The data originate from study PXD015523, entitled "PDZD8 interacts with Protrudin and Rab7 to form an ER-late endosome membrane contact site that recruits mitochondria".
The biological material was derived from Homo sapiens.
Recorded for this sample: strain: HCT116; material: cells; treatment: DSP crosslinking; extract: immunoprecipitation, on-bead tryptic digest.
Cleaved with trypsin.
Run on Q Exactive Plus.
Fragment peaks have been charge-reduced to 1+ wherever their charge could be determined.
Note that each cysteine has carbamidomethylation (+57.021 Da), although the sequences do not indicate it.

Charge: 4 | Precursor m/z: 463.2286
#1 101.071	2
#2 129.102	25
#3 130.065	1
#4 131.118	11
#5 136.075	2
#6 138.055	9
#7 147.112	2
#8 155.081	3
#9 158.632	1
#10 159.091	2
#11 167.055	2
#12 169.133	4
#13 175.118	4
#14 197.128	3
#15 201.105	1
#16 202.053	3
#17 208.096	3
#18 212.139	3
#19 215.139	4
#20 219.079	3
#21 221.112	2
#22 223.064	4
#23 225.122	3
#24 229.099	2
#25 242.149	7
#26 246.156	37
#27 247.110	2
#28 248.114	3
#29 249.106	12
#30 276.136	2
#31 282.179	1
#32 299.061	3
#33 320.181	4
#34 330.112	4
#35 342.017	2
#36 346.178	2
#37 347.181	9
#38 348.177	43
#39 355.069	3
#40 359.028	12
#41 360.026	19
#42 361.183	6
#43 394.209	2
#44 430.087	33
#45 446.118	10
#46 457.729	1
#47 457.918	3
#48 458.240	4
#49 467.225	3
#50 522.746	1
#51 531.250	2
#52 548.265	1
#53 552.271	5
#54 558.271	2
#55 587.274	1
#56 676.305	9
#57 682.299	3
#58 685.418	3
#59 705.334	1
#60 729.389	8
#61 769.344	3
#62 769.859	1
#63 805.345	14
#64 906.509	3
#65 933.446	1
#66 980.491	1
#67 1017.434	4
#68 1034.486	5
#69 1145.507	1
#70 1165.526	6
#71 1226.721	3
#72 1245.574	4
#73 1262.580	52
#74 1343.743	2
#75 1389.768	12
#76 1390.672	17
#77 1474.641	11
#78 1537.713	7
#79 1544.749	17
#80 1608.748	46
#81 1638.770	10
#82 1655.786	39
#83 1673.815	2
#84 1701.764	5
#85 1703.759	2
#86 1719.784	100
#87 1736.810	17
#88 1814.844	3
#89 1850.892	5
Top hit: IQAM(+15.99)KPMTKEEWDAR
Assignment confidence: high
Mods: oxidation on M4 | Precursor error: -0.5 ppm | Intensity explained: 48% | Bonds covered: 13 of 14 | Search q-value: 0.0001 | Organism: Homo sapiens | Residues whose order the peaks leave open: E11-W12
Ion assignments:
y14-NH3+ 1719.784
y10+ 1262.580
y13+ 1608.748
y2+ 246.156
y13-CH4SO+ 1544.749
y11+ 1390.672
y14+ 1736.810
y6+ 805.345
y5+ 676.305
y12+ 1537.713
b2+ 242.149
y9+ 1165.526
y3+ 361.183
y8+ 1034.486
y1+ 175.118
int. KPMT 458.240
y7++ 467.225
int. AM(+15.99) 219.079
b2-NH3+ 225.122
imm W 159.091
int. PM 229.099
int. M(+15.99)K 276.136
imm Q 101.071
y7+ 933.446
int. PM-CO 201.105